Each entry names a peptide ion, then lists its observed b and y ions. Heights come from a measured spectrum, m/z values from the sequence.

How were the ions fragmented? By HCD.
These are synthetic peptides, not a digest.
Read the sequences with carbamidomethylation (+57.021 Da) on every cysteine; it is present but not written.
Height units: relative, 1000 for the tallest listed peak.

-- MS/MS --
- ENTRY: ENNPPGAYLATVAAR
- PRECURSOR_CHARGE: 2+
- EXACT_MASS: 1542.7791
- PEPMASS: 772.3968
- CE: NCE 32
175.12  30 y1
244.09  80 b2
246.16  10 y2
317.19  40 y3
358.14  40 b3
416.26  20 y4
517.31  50 y5
545.31  170 y11(2+)
588.35  100 y6
593.83  1000 y12(2+)
701.43  100 y7
864.49  160 y8
935.53  60 y9
992.55  120 y10
1089.61  530 y11
1186.66  230 y12
1300.70  20 y13

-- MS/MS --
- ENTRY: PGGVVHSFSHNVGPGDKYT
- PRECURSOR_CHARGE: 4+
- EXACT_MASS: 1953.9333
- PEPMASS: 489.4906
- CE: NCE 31
120.07  110 y1
155.08  100 b2
212.10  70 b3
274.15  200 b6(2+)
283.13  110 y2
311.17  180 b4
317.67  60 b7(2+)
335.83  150 b10(3+)
340.67  180 y6(2+)
369.18  40 y7(2+)
373.85  1000 b11(3+)
391.20  20 b8(2+)
406.87  130 b12(3+)
410.24  170 b5
411.22  70 y3
425.88  160 b13(3+)
434.72  20 b9(2+)
477.24  20 b15(3+)
503.25  340 b10(2+)
515.58  30 b16(3+)
515.91  50 y14(3+)
526.25  20 y4
544.26  30 y10(2+)
558.28  10 b17(3+)
560.27  400 b11(2+)
583.27  80 y5
587.78  20 y11(2+)
609.80  60 b12(2+)
619.97  60 y18(3+)
634.33  10 b7
638.32  70 b13(2+)
661.31  10 y12(2+)
680.33  230 y6
704.83  50 y13(2+)
715.35  20 b15(2+)
737.35  360 y7
772.87  60 b16(2+)
773.36  50 y14(2+)
781.40  30 b8
836.41  40 y8
868.43  60 b9
1005.49  10 b10

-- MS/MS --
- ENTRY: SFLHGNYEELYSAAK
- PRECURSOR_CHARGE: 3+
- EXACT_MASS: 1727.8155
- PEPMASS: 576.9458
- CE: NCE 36
147.11  270 y1
218.15  440 y2
235.11  120 b2
243.13  90 b4(2+)
270.14  40 y5(2+)
289.19  350 y3
326.69  10 y6(2+)
328.66  10 b6(2+)
348.19  20 b3
376.22  880 y4
410.19  40 b7(2+)
474.71  10 b8(2+)
485.25  240 b4
539.28  1000 y5
542.27  170 b5
652.37  480 y6
656.32  480 b6
691.32  30 y12(2+)
756.34  10 b13(2+)
781.41  420 y7
819.38  360 b7
910.45  60 y8
948.42  210 b8
1077.46  200 b9
1190.55  30 b10
1244.58  20 y11

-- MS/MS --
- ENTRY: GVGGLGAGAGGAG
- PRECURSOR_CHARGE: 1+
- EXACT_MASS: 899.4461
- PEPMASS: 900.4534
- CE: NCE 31
214.12  140 b3
261.12  350 y4
271.14  290 b4
384.22  200 b5
389.18  600 y6
460.22  420 y7
512.28  310 b7
517.24  1000 y8
569.30  210 b8
630.32  150 y9
640.34  280 b9
687.34  180 y10
697.36  210 b10
744.36  550 y11
754.38  200 b11
825.42  300 b12

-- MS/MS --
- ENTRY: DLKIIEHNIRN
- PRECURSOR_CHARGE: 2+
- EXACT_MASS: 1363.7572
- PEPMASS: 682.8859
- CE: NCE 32
133.06  40 y1
229.12  60 b2
289.16  70 y2
327.18  20 y5(2+)
357.21  210 b3
391.70  10 y6(2+)
402.25  70 y3
448.24  60 y7(2+)
470.30  570 b4
482.27  10 b8(2+)
504.78  90 y8(2+)
516.29  150 y4
568.83  460 y9(2+)
583.38  100 b5
616.86  110 b10(2+)
625.37  240 y10(2+)
653.35  450 y5
712.42  50 b6
782.39  580 y6
849.48  40 b7
895.47  1000 y7
963.53  30 b8
1008.56  630 y8
1136.65  60 y9